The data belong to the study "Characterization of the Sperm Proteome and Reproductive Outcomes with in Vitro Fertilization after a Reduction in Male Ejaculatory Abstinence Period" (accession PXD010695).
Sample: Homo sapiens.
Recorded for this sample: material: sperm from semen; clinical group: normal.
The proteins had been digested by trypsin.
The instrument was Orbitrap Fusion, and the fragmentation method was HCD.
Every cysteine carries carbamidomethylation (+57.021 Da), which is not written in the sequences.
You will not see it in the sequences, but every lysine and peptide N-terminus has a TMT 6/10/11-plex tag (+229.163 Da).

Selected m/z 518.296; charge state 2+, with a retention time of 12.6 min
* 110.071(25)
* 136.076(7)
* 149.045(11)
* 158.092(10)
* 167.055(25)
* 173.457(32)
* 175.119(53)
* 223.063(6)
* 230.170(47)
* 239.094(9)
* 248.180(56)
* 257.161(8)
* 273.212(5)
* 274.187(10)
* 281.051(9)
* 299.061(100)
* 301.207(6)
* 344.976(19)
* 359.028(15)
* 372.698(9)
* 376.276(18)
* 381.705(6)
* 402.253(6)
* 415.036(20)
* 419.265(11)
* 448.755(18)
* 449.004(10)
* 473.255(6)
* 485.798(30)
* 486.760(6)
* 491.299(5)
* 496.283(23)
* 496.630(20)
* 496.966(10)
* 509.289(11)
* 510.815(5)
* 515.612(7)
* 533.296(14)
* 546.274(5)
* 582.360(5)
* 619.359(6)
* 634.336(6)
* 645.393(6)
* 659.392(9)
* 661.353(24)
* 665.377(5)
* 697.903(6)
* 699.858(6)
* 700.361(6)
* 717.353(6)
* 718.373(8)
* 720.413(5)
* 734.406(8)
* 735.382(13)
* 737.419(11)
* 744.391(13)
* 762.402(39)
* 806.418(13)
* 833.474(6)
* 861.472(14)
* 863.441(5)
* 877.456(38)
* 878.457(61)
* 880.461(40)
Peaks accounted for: 175.119 -> y1+, 274.187 -> y2+, 634.336 -> y5+, 735.382 -> y6+, 301.207 -> b1+, 402.253 -> b2+, 533.296 -> b3+, 661.353 -> b4+, 762.402 -> b5+, 861.472 -> b6+, 158.092 -> y1-NH3+, 257.161 -> y2-NH3+, 744.391 -> b5-H2O+, 273.212 -> a1+, 734.406 -> a5+, 833.474 -> a6+, 509.289 -> parent-H2O++, 230.170 -> intact tag
Sequence: ATMQTVR
Estimated confidence: 0.98
Calculated mass: 1034.5746 Da
Intensity explained: 28%
Bonds covered: 6 of 6
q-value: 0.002
From protein: Inositol polyphosphate-5-phosphatase A (INPP5A, Q14642)
Location: 250-256
Observed mass: 1034.577 Da